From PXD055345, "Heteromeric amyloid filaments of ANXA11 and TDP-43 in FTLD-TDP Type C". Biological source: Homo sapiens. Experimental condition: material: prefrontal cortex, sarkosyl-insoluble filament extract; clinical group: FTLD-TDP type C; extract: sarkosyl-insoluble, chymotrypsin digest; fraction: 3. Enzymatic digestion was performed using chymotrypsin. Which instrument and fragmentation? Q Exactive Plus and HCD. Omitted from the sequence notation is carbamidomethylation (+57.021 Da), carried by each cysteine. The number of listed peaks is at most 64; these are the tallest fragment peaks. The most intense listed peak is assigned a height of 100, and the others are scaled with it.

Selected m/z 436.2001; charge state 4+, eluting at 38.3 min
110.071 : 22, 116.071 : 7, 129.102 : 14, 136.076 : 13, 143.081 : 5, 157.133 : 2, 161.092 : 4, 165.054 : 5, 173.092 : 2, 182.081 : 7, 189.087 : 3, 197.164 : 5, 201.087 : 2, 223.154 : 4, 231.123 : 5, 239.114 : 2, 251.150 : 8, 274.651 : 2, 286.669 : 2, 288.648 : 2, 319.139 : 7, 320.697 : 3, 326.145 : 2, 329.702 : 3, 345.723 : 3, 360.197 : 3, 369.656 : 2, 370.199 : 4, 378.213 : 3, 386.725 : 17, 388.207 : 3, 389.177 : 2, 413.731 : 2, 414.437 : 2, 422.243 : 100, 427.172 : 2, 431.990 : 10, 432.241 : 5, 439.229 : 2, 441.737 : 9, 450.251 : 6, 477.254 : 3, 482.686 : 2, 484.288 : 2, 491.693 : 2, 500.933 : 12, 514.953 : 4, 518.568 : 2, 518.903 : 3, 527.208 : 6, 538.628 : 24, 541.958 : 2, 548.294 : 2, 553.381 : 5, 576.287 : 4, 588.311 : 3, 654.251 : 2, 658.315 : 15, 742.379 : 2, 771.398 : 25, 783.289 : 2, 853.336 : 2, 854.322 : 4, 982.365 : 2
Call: STHLHLAEDCMKHY (confident)
Calculated mass: 1740.7712 Da; Cleavages seen: 10 of 13; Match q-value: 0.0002; Precursor neutral mass: 1740.771 Da
Peaks accounted for: 110.071 [imm H], 136.076 [imm Y], 161.092 [a2], 182.081 [y1], 189.087 [b2], 288.648 [b5 2+], 319.139 [y2], 326.145 [b3], 369.656 [y5 2+], 388.207 [int HLH], 389.177 [y12 4+], 427.172 [y6 2+], 439.229 [b4], 482.686 [y7-H2O 2+], 491.693 [y7 2+], 518.568 [y12 3+], 518.903 [y12 3+ M+1], 527.208 [y8 2+], 548.294 [a5], 576.287 [b5], 853.336 [y6], 982.365 [y7]